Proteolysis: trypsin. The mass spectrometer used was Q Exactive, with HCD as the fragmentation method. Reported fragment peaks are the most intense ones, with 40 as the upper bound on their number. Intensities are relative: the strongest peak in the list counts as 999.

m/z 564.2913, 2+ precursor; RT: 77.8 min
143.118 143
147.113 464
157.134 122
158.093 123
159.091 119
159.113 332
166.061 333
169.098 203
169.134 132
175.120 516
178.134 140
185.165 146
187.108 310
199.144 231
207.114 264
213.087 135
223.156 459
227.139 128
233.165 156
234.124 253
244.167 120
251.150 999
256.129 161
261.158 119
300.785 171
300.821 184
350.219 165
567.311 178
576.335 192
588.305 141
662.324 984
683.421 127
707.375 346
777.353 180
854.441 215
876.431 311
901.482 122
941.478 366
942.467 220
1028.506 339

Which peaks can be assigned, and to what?
y1+ 147.113, y5+ 576.335, y6+ 707.375, y7+ 854.441, y8+ 941.478, y9+ 1028.506, b2+ 187.108, b2-H2O+ 169.098, b3-H2O+ 256.129, a2+ 159.113

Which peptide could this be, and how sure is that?
VSSFMSTLQK
Assignment confidence: confident
Other possibilities: n/a